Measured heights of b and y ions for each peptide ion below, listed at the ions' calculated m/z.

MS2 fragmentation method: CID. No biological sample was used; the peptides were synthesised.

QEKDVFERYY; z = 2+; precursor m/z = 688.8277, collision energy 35
258.108	7	b2+
345.145	22	y2+
374.187	5	b6++
386.203	2	b3+
389.182	3	y5++
496.230	7	y7++
501.230	64	b4+
501.246	64	y3+
516.759	18	b8++
560.277	96	y8++
598.291	87	b9++
600.299	15	b5+
630.288	45	y4+
747.367	4	b6+
777.357	99	y5+
876.410	100	b7+
876.425	100	y6+
991.452	88	y7+
1032.511	6	b8+
1119.547	33	y8+
1195.574	5	b9+

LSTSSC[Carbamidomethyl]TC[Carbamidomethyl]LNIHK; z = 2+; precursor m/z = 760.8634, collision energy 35
284.172	16	y2+
302.171	2	b3+
389.203	27	b4+
397.256	9	y3+
443.234	2	y7++
476.235	3	b5+
511.299	21	y4+
523.250	2	y8++
566.766	7	y9++
610.282	29	y10++
624.383	14	y5+
636.266	5	b6+
660.805	100	y11++
687.811	64	b12++
704.321	39	y12++
737.313	31	b7+
784.413	19	y6+
885.461	16	y7+
897.344	6	b8+
1045.492	17	y8+
1124.471	3	b10+
1132.524	22	y9+
1219.556	10	y10+
1237.555	13	b11+
1320.604	3	y11+
1374.614	17	b12+
1407.635	1	y12+

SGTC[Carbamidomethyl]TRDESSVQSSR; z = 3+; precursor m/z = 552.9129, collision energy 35
175.095	2	y3++
175.119	2	y1+
239.124	3	y4++
246.108	1	b3+
262.151	2	y2+
288.659	4	y5++
332.148	3	b6++
332.175	3	y6++
349.183	15	y3+
375.691	2	y7++
389.661	1	b7++
406.139	1	b4+
440.212	1	y8++
454.182	6	b8++
477.242	46	y4+
497.698	6	b9++
497.725	6	y9++
507.187	1	b5+
541.214	100	b10++
575.776	1	y10++
576.310	15	y5+
590.749	10	b11++
626.300	8	y11++
654.778	12	b12++
663.288	10	b6+
663.342	10	y6+
698.294	3	b13++
706.315	17	y12++
741.810	1	b14++
750.374	8	y7+
756.839	9	y13++
778.315	1	b7+
785.350	1	y14++
879.417	1	y8+
907.357	1	b8+
994.389	3	b9+
994.444	3	y9+
1081.422	2	b10+
1180.490	1	b11+

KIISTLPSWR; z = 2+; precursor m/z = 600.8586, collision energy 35
175.119	4	y1+
242.186	10	b2+
272.179	5	b5++
355.270	16	b3+
361.198	3	y2+
377.247	2	b7++
380.211	2	y6++
442.302	13	b4+
448.230	3	y3+
480.269	2	y8++
513.803	1	b9++
543.350	11	b5+
545.283	62	y4+
656.434	22	b6+
658.367	27	y5+
753.487	2	b7+
759.415	28	y6+
840.519	2	b8+
846.447	65	y7+
959.531	100	y8+
1026.598	8	b9+
1072.615	39	y9+

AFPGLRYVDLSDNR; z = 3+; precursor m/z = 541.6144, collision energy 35
175.119	1	y1+
219.113	9	b2+
246.114	1	y4++
289.162	3	y2+
302.656	1	y5++
316.166	1	b3+
321.690	1	b6++
360.170	1	y6++
373.187	1	b4+
403.221	1	b7++
404.189	2	y3+
409.704	1	y7++
452.756	9	b8++
486.271	1	b5+
491.221	5	y4+
491.235	5	y8++
510.269	2	b9++
566.811	4	b10++
569.286	1	y9++
604.305	1	y5+
610.327	3	b11++
625.828	1	y10++
642.372	1	b6+
654.339	6	y11++
667.841	3	b12++
702.865	100	y12++
719.332	5	y6+
724.862	1	b13++
776.399	1	y13++
805.436	1	b7+
818.400	1	y7+
904.504	1	b8+
981.464	1	y8+
1019.531	1	b9+

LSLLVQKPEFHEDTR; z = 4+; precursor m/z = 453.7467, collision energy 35
175.119	1	y1+
201.123	6	b2+
276.167	11	y2+
311.807	1	y7+++
314.207	1	b3+
329.151	1	y5++
344.158	1	y8+++
386.856	1	y9+++
391.194	1	y3+
402.685	7	y6++
427.292	1	b4+
429.542	2	y10+++
431.584	1	b11+++
440.287	1	b8++
462.565	6	y11+++
467.207	1	y7++
474.598	1	b12+++
500.260	10	y12+++
504.808	1	b9++
512.940	5	b13+++
515.733	2	y8++
520.236	1	y4+
526.360	1	b5+
537.954	100	y13+++
566.965	63	y14+++
579.781	3	y9++
643.810	1	y10++
646.872	1	b11++
654.419	1	b6+
657.295	1	y5+
693.344	5	y11++
749.886	3	y12++
768.906	1	b13++
782.513	1	b7+
804.363	1	y6+
806.428	1	y13++
819.430	1	b14++
933.406	1	y7+
1008.609	1	b9+
1030.459	1	y8+

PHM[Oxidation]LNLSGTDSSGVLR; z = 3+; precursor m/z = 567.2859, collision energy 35
175.119	4	y1+
194.139	1	y3++
235.119	5	b2+
248.123	1	b4++
266.166	1	y5++
288.203	13	y2+
305.144	6	b5++
361.686	18	b6++
367.196	1	y7++
382.154	5	b3+
387.271	14	y3+
405.202	48	b7++
417.719	8	y8++
433.713	10	b8++
444.293	63	y4+
446.230	19	y9++
484.237	29	b9++
489.746	28	y10++
495.238	9	b4+
531.325	46	y5+
541.750	100	b10++
546.288	28	y11++
585.266	32	b11++
603.310	13	y12++
609.281	22	b5+
618.357	56	y6+
628.782	45	b12++
657.293	11	b13++
706.827	12	b14++
722.365	31	b6+
733.369	51	y14++
733.384	51	y7+
763.369	20	b15++
801.899	6	y15++
809.397	25	b7+
834.432	15	y8+
866.419	11	b8+
891.453	35	y9+
967.467	2	b9+
978.485	9	y10+
1082.494	6	b10+
1091.569	1	y11+